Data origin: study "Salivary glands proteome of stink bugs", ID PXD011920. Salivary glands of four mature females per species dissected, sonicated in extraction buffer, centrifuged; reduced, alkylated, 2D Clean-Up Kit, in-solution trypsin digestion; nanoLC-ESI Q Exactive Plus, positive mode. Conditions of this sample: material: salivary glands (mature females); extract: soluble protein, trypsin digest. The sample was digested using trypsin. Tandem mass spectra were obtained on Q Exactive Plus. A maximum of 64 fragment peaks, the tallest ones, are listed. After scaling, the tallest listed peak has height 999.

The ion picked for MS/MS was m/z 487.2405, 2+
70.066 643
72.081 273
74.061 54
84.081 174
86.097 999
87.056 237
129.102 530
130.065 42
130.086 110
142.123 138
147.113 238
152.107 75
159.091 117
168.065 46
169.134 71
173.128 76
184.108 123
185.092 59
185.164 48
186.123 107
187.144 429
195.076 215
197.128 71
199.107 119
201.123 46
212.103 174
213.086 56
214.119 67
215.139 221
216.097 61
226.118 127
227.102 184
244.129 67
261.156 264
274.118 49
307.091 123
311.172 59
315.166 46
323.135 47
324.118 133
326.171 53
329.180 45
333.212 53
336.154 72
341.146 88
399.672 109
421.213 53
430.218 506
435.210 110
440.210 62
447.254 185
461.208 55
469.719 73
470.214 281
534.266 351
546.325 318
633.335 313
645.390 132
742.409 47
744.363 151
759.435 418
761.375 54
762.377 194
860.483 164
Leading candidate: NPEVSWNK (confidence 0.99)
Mods: none | Molecular formula: C43H64N12O14 | Calculated mass: 972.4665 Da | Mass error: -0.0 ppm | Explained intensity: 52% | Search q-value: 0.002
Interpreted peaks:
70.066 643 immonium P
72.081 273 immonium V
74.061 54 n/a
84.081 174 immonium K-NH3
86.097 999 n/a
87.056 237 a1+
129.102 530 y1-H2O+
130.065 42 n/a
130.086 110 y1-NH3+
142.123 138 n/a
147.113 238 y1+
152.107 75 n/a
159.091 117 immonium W
168.065 46 n/a
169.134 71 n/a
173.128 76 n/a
184.108 123 a2+
185.092 59 n/a
185.164 48 n/a
186.123 107 n/a
187.144 429 n/a
195.076 215 b2-NH3+
197.128 71 n/a
199.107 119 internal PE-CO
201.123 46 n/a
212.103 174 b2+
213.086 56 n/a
214.119 67 n/a
215.139 221 n/a
216.097 61 n/a
226.118 127 n/a
227.102 184 internal PE
244.129 67 y2-NH3+
261.156 264 y2+
274.118 49 internal SW
307.091 123 n/a
311.172 59 n/a
315.166 46 n/a
323.135 47 b3-H2O+
324.118 133 b3-NH3+
326.171 53 internal PEV
329.180 45 n/a
333.212 53 n/a
336.154 72 n/a
341.146 88 b3+
399.672 109 n/a
421.213 53 y7-H2O++
430.218 506 y7++
435.210 110 n/a
440.210 62 b4+
447.254 185 n/a
461.208 55 n/a
469.719 73 n/a
470.214 281 n/a
534.266 351 y4+
546.325 318 n/a
633.335 313 y5+
645.390 132 n/a
742.409 47 n/a
744.363 151 y6-H2O+
759.435 418 n/a
761.375 54 n/a
762.377 194 y6+
860.483 164 n/a